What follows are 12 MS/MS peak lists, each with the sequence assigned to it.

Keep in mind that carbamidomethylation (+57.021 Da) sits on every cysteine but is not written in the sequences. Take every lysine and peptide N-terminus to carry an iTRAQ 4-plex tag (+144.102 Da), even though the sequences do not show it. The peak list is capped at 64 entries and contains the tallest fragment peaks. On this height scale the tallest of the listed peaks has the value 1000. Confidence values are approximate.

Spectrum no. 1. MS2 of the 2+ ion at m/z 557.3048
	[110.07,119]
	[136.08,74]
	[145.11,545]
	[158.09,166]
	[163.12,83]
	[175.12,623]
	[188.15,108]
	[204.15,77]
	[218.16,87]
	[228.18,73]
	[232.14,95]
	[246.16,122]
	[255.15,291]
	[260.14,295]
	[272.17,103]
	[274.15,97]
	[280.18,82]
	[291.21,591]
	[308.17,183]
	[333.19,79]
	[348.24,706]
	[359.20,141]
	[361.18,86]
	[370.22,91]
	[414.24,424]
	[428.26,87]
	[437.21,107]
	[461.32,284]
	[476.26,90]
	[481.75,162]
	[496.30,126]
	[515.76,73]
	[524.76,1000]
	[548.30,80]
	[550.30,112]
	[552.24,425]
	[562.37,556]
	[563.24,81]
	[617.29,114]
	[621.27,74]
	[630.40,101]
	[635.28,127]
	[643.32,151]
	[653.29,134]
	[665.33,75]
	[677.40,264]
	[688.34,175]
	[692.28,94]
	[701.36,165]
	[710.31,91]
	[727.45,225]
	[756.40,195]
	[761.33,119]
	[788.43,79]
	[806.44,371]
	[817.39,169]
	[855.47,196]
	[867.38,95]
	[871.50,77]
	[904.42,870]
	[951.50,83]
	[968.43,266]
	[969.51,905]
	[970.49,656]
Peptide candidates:
- YEDTLGK | 99%
PTMs: only the fixed ones
Precursor mass error: -0.6 ppm
Backbone bonds with an ion: 6 of 6
Measured neutral mass: 1112.595 Da
Order not fixed by the main ion series: none
Ion assignments: [(136.08, "imm Y"), (145.11, "whole tag"), (280.18, "a1"), (291.21, "y1"), (308.17, "b1"), (348.24, "y2"), (437.21, "b2"), (461.32, "y3"), (548.30, "precursor-H2O^2"), (552.24, "b3"), (562.37, "y4"), (635.28, "b4-H2O"), (653.29, "b4"), (677.40, "y5"), (788.43, "y6-H2O"), (806.44, "y6")]

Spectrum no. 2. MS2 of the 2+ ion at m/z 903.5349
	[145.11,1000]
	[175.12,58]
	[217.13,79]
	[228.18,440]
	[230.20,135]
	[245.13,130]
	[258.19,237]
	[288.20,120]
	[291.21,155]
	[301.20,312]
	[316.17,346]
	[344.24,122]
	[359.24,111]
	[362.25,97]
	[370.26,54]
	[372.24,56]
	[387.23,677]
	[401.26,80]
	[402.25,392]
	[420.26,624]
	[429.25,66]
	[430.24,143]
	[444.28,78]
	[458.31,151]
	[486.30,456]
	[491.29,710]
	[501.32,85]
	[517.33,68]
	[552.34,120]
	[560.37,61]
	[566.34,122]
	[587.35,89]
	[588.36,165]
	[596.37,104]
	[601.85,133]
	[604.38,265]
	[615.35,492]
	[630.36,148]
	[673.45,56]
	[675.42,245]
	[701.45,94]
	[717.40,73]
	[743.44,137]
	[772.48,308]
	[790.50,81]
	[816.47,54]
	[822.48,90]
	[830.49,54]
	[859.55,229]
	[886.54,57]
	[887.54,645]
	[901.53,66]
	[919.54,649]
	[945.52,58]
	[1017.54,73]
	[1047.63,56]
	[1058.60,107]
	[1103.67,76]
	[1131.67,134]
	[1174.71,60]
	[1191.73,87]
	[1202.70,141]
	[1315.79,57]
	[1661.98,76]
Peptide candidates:
- IEVEKPFAIAKE | 99%
PTMs: only the fixed ones
Precursor mass error: -6.2 ppm
Backbone bonds with an ion: 10 of 11
Measured neutral mass: 1805.055 Da
Order not fixed by the main ion series: K11-E12
Ion assignments: [(145.11, "whole tag"), (217.13, "internal-PF-CO"), (230.20, "a1"), (245.13, "internal-PF"), (258.19, "b1"), (316.17, "internal-PFA"), (344.24, "internal-AK"), (359.24, "a2"), (370.26, "internal-KP"), (387.23, "b2"), (402.25, "y2-H2O"), (420.26, "y2"), (429.25, "internal-PFAI"), (458.31, "a3"), (486.30, "b3"), (491.29, "y3"), (501.32, "internal-VEK"), (517.33, "internal-KPF"), (566.34, "b7^2"), (587.35, "y4-NH3"), (588.36, "internal-KPFA"), (596.37, "y8^2"), (601.85, "b8^2"), (604.38, "y4"), (615.35, "b4"), (630.36, "internal-EVEK"), (675.42, "y5"), (772.48, "internal-PFAIAK"), (822.48, "y6"), (859.55, "a5"), (887.54, "b5"), (901.53, "y7-H2O"), (919.54, "y7"), (1103.67, "a7"), (1131.67, "b7"), (1174.71, "y8-NH3"), (1191.73, "y8"), (1202.70, "b8"), (1315.79, "b9")]

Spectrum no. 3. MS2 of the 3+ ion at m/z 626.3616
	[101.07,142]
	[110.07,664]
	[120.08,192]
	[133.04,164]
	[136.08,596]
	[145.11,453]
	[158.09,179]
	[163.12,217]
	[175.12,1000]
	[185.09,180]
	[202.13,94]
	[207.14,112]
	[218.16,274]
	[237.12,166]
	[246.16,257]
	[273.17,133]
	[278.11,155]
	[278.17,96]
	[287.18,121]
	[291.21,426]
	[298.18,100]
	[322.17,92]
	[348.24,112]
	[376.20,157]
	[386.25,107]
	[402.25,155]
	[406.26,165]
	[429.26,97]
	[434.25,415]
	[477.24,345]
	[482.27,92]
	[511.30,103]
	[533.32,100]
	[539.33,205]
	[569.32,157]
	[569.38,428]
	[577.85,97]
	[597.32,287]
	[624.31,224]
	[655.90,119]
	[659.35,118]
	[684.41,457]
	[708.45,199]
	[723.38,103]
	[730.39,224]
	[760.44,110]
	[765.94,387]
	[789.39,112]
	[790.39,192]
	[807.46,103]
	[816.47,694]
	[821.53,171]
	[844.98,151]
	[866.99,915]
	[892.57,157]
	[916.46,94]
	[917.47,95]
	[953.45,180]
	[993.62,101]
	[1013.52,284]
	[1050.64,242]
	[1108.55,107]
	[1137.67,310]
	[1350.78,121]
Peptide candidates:
- TTYGGVSGTAIRPIALR | 99%
PTMs: only the fixed ones
Precursor mass error: -1.2 ppm
Backbone bonds with an ion: 8 of 16
Measured neutral mass: 1876.063 Da
Order not fixed by the main ion series: S7-R12, P13-L16
Ion assignments: [(136.08, "imm Y"), (145.11, "whole tag"), (158.09, "y1-NH3"), (175.12, "y1"), (218.16, "a1"), (246.16, "b1"), (278.11, "internal-YGG"), (482.27, "a3"), (569.38, "y5"), (577.85, "y11^2"), (624.31, "b5"), (655.90, "y13^2"), (684.41, "y14^2"), (708.45, "y6-NH3"), (723.38, "b6"), (765.94, "y15^2"), (807.46, "y16-H2O^2"), (816.47, "y16^2"), (821.53, "y7-NH3"), (892.57, "y8-NH3"), (993.62, "y9-NH3"), (1050.64, "y10-NH3"), (1137.67, "y11-NH3"), (1350.78, "y14-NH3")]

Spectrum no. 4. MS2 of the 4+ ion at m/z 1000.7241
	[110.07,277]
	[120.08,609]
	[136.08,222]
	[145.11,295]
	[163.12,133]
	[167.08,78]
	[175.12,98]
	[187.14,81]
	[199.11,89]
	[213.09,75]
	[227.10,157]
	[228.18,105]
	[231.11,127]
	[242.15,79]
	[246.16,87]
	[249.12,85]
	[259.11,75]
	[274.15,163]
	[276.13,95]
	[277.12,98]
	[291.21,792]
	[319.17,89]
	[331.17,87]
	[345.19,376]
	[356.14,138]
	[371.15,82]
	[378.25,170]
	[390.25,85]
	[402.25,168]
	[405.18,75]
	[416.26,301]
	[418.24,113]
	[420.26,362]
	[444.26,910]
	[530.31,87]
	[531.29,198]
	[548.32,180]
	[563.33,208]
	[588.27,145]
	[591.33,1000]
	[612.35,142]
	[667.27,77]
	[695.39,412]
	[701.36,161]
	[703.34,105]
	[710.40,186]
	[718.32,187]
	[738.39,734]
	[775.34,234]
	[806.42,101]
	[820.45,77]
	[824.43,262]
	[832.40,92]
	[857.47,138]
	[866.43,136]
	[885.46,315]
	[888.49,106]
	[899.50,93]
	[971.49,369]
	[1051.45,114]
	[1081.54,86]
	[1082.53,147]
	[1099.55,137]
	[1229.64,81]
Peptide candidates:
- EAVFFFPSEGAQNTEHPAPEENNTLQFEFQEK | 90%
PTMs: only the fixed ones
Precursor mass error: -4.2 ppm
Backbone bonds with an ion: 13 of 31
Measured neutral mass: 3998.867 Da
Order not fixed by the main ion series: P7-L25
Ion assignments: [(110.07, "imm H"), (120.08, "imm F"), (145.11, "whole tag"), (199.11, "internal-PE-CO"), (227.10, "internal-PE"), (242.15, "internal-LQ"), (246.16, "a1"), (249.12, "internal-FE-CO"), (259.11, "internal-FE-H2O"), (274.15, "b1"), (276.13, "internal-QF"), (277.12, "internal-FE"), (291.21, "y1"), (345.19, "b2"), (356.14, "internal-PEE"), (371.15, "internal-PSEG"), (402.25, "y2-H2O"), (405.18, "internal-QFE"), (416.26, "a3"), (420.26, "y2"), (444.26, "b3"), (530.31, "y3-H2O"), (531.29, "y3-NH3"), (548.32, "y3"), (563.33, "a4"), (591.33, "b4"), (695.39, "y4"), (710.40, "a5"), (738.39, "b5"), (806.42, "y5-H2O"), (824.43, "y5"), (857.47, "a6"), (885.46, "b6"), (971.49, "y6"), (1081.54, "y7-H2O"), (1082.53, "y7-NH3"), (1099.55, "y7")]

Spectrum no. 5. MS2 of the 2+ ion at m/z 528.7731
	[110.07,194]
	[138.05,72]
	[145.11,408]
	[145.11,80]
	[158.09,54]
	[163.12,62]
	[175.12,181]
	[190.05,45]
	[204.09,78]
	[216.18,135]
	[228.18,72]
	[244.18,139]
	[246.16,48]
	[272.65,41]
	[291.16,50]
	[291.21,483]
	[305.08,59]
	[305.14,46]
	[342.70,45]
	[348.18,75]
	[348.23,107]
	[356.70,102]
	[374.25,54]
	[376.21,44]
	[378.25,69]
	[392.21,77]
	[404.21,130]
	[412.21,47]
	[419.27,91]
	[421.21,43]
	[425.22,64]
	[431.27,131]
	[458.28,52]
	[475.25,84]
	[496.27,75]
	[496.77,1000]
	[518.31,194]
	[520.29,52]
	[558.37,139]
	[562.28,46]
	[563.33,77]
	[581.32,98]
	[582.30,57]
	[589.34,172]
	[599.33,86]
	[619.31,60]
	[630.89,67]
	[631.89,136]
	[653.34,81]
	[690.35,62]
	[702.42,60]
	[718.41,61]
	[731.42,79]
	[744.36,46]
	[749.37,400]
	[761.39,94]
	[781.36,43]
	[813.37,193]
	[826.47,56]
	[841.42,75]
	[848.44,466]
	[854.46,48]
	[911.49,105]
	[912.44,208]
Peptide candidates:
- VCASGM[Oxidation]K | 99%
PTMs: oxidation on M6
Precursor mass error: -2.9 ppm
Backbone bonds with an ion: 5 of 6
Measured neutral mass: 1055.532 Da
Order not fixed by the main ion series: G5-M6
Ion assignments: [(145.11, "whole tag"), (216.18, "a1"), (244.18, "b1"), (291.21, "y1"), (374.25, "y2-CH4SO"), (376.21, "a2"), (404.21, "b2"), (431.27, "y3-CH4SO"), (475.25, "b3"), (496.77, "precursor-CH4SO^2"), (518.31, "y4-CH4SO"), (562.28, "b4"), (582.30, "y4"), (589.34, "y5-CH4SO"), (653.34, "y5"), (749.37, "y6-CH4SO"), (813.37, "y6")]

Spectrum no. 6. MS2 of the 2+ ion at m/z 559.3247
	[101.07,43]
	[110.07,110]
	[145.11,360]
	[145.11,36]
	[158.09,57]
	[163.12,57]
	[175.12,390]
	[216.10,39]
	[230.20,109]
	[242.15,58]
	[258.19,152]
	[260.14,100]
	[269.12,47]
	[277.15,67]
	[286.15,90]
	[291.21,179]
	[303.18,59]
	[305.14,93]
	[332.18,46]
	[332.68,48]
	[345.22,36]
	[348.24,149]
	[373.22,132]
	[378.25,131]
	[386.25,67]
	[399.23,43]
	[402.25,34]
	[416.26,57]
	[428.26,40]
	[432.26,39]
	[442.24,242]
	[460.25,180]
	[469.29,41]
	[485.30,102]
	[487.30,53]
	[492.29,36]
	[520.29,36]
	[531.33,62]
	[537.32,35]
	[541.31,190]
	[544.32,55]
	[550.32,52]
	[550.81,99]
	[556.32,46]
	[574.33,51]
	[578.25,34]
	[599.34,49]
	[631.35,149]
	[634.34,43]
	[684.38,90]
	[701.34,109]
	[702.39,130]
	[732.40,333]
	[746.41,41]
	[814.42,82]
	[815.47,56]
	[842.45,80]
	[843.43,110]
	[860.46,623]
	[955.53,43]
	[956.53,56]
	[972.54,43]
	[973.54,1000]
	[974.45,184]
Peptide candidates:
- LQTSQLQR | 99%
PTMs: only the fixed ones
Precursor mass error: -2.2 ppm
Backbone bonds with an ion: 7 of 7
Measured neutral mass: 1116.635 Da
Order not fixed by the main ion series: none
Ion assignments: [(101.07, "imm Q"), (145.11, "whole tag"), (158.09, "y1-NH3"), (175.12, "y1"), (216.10, "internal-SQ"), (230.20, "a1"), (242.15, "internal-QL"), (258.19, "b1"), (286.15, "y2-NH3"), (303.18, "y2"), (386.25, "b2"), (399.23, "y3-NH3"), (416.26, "y3"), (469.29, "b3-H2O"), (487.30, "b3"), (544.32, "y4"), (550.32, "precursor-H2O^2"), (550.81, "precursor-NH3^2"), (556.32, "b4-H2O"), (574.33, "b4"), (631.35, "y5"), (684.38, "b5-H2O"), (702.39, "b5"), (732.40, "y6"), (815.47, "b6"), (842.45, "y7-H2O"), (843.43, "y7-NH3"), (860.46, "y7")]

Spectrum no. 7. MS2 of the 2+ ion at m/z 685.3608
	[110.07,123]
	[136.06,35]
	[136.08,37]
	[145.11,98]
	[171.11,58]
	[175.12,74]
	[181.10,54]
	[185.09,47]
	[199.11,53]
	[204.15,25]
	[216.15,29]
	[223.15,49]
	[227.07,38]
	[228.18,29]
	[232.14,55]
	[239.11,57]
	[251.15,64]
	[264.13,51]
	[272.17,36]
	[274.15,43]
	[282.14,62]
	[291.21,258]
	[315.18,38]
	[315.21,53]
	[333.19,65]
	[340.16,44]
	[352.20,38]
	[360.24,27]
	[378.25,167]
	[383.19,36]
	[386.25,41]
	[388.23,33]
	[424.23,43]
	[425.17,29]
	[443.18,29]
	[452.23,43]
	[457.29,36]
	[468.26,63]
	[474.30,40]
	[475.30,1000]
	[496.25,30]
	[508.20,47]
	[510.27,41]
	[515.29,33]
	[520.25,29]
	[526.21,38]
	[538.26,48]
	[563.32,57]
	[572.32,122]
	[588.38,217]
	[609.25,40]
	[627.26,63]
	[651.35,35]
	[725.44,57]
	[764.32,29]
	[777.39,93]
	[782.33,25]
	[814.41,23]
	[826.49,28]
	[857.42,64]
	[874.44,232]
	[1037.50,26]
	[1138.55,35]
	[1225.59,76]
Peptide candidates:
- EIEQYASNK | 90%
PTMs: only the fixed ones
Precursor mass error: -4.3 ppm
Backbone bonds with an ion: 3 of 8
Measured neutral mass: 1368.707 Da
Order not fixed by the main ion series: I2-Y5, A6-N8
Ion assignments: [(136.08, "imm Y"), (145.11, "whole tag"), (274.15, "b1"), (291.21, "y1"), (388.23, "y2-NH3"), (563.32, "y4")]

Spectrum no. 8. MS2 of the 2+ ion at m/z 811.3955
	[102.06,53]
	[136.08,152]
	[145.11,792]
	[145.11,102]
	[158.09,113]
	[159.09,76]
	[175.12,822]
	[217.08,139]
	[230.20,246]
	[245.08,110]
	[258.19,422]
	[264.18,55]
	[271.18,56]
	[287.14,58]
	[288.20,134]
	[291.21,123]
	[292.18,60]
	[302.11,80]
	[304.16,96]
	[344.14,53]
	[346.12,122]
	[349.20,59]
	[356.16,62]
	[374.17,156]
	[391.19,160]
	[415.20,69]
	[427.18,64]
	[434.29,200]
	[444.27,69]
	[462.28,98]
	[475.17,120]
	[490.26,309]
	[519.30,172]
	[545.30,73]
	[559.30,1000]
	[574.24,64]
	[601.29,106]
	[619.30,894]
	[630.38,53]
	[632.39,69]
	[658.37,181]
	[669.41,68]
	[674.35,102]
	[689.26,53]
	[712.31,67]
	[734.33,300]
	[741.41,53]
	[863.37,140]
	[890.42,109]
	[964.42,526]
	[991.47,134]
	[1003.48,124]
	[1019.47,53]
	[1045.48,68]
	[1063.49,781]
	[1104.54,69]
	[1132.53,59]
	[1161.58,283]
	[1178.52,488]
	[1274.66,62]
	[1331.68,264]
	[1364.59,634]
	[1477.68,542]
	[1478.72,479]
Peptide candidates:
- LWDVTEDEVSER | 99%
PTMs: only the fixed ones
Precursor mass error: +0.7 ppm
Backbone bonds with an ion: 11 of 11
Measured neutral mass: 1620.776 Da
Order not fixed by the main ion series: none
Ion assignments: [(102.06, "imm E"), (145.11, "whole tag"), (158.09, "y1-NH3"), (159.09, "imm W"), (175.12, "y1"), (217.08, "internal-SE"), (230.20, "a1"), (245.08, "internal-ED"), (258.19, "b1"), (287.14, "y2-NH3"), (302.11, "internal-WD"), (304.16, "y2"), (344.14, "internal-DEV"), (346.12, "internal-TED"), (374.17, "y3-NH3"), (391.19, "y3"), (444.27, "b2"), (475.17, "internal-TEDE"), (490.26, "y4"), (559.30, "b3"), (601.29, "y5-H2O"), (619.30, "y5"), (630.38, "a4"), (658.37, "b4"), (734.33, "y6"), (741.41, "b5-H2O"), (863.37, "y7"), (964.42, "y8"), (1003.48, "b7"), (1045.48, "y9-H2O"), (1063.49, "y9"), (1132.53, "b8"), (1178.52, "y10"), (1364.59, "y11")]

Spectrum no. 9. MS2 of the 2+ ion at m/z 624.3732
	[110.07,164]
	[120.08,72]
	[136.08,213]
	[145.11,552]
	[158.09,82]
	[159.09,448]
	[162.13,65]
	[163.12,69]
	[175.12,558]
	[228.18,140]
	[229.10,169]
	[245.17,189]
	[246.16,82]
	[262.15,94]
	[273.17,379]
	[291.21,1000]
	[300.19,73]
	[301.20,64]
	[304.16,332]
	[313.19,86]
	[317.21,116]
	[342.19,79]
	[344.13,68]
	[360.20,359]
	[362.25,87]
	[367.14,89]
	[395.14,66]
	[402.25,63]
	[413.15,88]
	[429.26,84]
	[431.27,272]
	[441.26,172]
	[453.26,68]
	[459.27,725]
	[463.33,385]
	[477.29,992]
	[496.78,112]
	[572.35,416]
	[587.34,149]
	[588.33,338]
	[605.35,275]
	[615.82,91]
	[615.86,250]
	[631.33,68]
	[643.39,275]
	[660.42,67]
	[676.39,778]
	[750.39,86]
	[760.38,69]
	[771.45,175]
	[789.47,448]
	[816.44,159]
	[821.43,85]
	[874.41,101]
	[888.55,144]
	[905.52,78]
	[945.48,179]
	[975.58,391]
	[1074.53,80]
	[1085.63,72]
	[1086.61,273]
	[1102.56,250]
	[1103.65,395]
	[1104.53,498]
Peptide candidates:
- QSVIAQWK | 99%
PTMs: only the fixed ones
Precursor mass error: +3.3 ppm
Backbone bonds with an ion: 7 of 7
Measured neutral mass: 1246.732 Da
Order not fixed by the main ion series: none
Ion assignments: [(145.11, "whole tag"), (159.09, "imm W"), (245.17, "a1"), (273.17, "b1"), (291.21, "y1"), (300.19, "internal-SVI"), (313.19, "internal-IAQ"), (342.19, "b2-H2O"), (360.20, "b2"), (431.27, "a3"), (441.26, "b3-H2O"), (459.27, "b3"), (477.29, "y2"), (572.35, "b4"), (587.34, "y3-H2O"), (588.33, "y3-NH3"), (605.35, "y3"), (615.86, "precursor-NH3^2"), (643.39, "b5"), (676.39, "y4"), (771.45, "b6"), (789.47, "y5"), (888.55, "y6"), (975.58, "y7")]

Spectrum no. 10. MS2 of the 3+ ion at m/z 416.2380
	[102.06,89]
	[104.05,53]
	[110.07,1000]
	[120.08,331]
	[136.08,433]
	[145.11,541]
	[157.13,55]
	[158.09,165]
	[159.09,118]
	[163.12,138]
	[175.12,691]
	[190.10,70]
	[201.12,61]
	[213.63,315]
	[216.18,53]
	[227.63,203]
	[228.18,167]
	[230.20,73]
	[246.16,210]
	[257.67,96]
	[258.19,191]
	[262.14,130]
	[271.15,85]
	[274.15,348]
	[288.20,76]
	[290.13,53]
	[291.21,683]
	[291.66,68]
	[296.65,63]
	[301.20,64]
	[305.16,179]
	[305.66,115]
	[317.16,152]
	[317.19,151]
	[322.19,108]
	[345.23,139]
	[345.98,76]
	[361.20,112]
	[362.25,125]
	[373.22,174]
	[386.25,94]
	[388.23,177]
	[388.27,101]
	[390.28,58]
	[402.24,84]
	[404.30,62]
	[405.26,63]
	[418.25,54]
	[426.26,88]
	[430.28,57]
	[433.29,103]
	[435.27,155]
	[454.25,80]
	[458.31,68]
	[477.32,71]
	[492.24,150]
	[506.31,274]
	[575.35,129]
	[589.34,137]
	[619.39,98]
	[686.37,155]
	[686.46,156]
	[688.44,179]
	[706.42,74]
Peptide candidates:
- TAHSSLALFR | 99%
PTMs: only the fixed ones
Precursor mass error: -2.4 ppm
Backbone bonds with an ion: 9 of 9
Measured neutral mass: 1245.692 Da
Order not fixed by the main ion series: none
Ion assignments: [(110.07, "imm H"), (120.08, "imm F"), (145.11, "whole tag"), (158.09, "y1-NH3"), (175.12, "y1"), (201.12, "internal-SL"), (227.63, "b3^2"), (246.16, "b1"), (262.14, "b4-H2O^2"), (271.15, "b4^2"), (305.16, "y2-NH3"), (305.66, "b5-H2O^2"), (317.19, "b2"), (322.19, "y2"), (388.23, "y7-H2O^2"), (418.25, "y3-NH3"), (426.26, "a3"), (435.27, "y3"), (454.25, "b3"), (506.31, "y4"), (619.39, "y5"), (706.42, "y6")]

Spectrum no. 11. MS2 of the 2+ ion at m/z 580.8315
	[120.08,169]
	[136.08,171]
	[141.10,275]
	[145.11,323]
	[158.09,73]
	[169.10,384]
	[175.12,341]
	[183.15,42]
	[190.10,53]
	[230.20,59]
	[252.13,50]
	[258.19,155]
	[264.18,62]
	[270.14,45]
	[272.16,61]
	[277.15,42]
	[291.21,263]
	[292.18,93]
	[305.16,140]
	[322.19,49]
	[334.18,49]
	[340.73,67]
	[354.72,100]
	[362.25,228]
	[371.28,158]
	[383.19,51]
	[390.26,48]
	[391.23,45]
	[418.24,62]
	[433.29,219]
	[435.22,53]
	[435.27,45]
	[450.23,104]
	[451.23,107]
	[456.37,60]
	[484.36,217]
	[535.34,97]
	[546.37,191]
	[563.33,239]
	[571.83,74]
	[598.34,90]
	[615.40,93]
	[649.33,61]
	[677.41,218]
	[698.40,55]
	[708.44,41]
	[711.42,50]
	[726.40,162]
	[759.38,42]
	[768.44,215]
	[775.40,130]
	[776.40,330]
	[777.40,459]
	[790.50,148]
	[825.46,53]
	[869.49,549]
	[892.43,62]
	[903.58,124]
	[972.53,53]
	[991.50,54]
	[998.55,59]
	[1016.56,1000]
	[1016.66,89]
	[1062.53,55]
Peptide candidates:
- FTGLYLFR | 99%
PTMs: only the fixed ones
Precursor mass error: -2.3 ppm
Backbone bonds with an ion: 7 of 7
Measured neutral mass: 1159.648 Da
Order not fixed by the main ion series: none
Ion assignments: [(120.08, "imm F"), (136.08, "imm Y"), (145.11, "whole tag"), (158.09, "y1-NH3"), (175.12, "y1"), (264.18, "a1"), (272.16, "internal-TGL"), (292.18, "b1"), (305.16, "y2-NH3"), (322.19, "y2"), (334.18, "internal-GLY"), (418.24, "y3-NH3"), (435.22, "internal-TGLY"), (435.27, "y3"), (535.34, "a4"), (563.33, "b4"), (571.83, "precursor-H2O^2"), (598.34, "y4"), (698.40, "a5"), (711.42, "y5"), (726.40, "b5"), (768.44, "y6"), (869.49, "y7")]

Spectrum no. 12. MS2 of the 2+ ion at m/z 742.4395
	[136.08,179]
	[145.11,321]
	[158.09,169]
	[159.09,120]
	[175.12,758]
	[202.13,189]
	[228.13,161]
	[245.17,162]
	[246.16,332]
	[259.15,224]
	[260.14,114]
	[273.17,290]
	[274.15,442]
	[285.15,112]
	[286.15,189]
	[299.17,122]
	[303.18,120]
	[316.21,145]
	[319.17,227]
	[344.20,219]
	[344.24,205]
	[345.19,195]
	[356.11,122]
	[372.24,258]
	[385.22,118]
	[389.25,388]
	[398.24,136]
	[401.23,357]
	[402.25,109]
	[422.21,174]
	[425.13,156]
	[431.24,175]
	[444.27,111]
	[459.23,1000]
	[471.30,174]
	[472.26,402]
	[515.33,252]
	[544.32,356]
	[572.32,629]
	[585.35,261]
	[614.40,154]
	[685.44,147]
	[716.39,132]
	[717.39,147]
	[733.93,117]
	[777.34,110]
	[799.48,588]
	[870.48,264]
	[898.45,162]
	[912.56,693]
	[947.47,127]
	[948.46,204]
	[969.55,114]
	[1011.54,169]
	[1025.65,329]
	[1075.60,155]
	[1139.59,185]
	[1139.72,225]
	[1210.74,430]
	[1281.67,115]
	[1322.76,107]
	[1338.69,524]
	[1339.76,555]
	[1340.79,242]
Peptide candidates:
- EANLLNAVIVQR | 99%
PTMs: only the fixed ones
Precursor mass error: +0.3 ppm
Backbone bonds with an ion: 11 of 11
Measured neutral mass: 1482.864 Da
Order not fixed by the main ion series: none
Ion assignments: [(145.11, "whole tag"), (158.09, "y1-NH3"), (175.12, "y1"), (228.13, "internal-NL"), (246.16, "a1"), (274.15, "b1"), (285.15, "internal-NAV"), (286.15, "y2-NH3"), (299.17, "internal-ANL"), (303.18, "y2"), (345.19, "b2"), (385.22, "y3-NH3"), (398.24, "internal-LNAV"), (402.25, "y3"), (431.24, "a3"), (459.23, "b3"), (515.33, "y4"), (544.32, "a4"), (572.32, "b4"), (614.40, "y5"), (685.44, "y6"), (733.93, "precursor-NH3^2"), (799.48, "y7"), (870.48, "b7"), (912.56, "y8"), (969.55, "b8"), (1025.65, "y9")]

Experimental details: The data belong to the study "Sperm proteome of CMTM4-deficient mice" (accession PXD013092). The sample comes from Mus musculus. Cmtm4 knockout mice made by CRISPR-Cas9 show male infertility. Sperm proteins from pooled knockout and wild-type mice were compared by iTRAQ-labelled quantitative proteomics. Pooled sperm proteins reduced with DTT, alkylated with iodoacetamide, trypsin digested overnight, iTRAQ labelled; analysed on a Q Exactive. The sample: material: sperm; itraq mix: Cmtm4 knockout and wild type. The protein sample was treated with trypsin for digestion. MS instrument: Q Exactive.